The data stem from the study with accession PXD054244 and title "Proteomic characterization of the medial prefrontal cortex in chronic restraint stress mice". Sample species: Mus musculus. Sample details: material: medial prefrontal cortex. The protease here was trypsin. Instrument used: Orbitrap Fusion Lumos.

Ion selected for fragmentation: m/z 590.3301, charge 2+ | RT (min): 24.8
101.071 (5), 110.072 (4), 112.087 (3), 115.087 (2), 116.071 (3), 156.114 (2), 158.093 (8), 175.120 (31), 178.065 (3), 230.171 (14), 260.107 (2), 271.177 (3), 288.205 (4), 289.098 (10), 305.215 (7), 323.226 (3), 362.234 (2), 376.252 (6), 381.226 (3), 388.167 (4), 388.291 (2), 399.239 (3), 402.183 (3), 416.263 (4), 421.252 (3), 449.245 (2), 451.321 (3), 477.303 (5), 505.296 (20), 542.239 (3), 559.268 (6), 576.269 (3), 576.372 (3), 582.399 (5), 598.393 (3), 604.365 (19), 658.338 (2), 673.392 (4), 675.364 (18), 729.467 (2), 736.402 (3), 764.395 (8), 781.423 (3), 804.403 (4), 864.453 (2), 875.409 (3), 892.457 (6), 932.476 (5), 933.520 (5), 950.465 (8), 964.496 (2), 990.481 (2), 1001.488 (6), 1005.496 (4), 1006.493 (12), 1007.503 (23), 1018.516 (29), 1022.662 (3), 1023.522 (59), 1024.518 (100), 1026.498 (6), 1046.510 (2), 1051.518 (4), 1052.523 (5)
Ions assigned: 175.120 is y1 +R | 288.205 is y2 +L | 416.263 is y3 +Q | 675.364 is y5 +VC[+57.0215] | 804.403 is y6 +E | 376.252 is b1 +[+304.2071]-A | 505.296 is b2 +E | 604.365 is b3 +V | 764.395 is b4 +C[+57.0215] | 892.457 is b5 +Q | 158.093 is y1-NH3 | 271.177 is y2-NH3 | 399.239 is y3-NH3 | 559.268 is y4-NH3 | 658.338 is y5-NH3 | 477.303 is a2 | 576.372 is a3 | 736.402 is a4 | 388.167 is int VC[+57.0215]Q | 402.183 is int C[+57.0215]QL | 101.071 is imm Q | 112.087 is imm R-NH3 | 305.215 is cleaved tag
Best hit: [+304.2071]-AEVC[+57.0215]QLR, probability 0.99
Error: +4.6 ppm; Bonds covered: 6 of 6; Protein match: Liprin-alpha-3 (Ppfia3, P60469); Order not shown by the fragments: none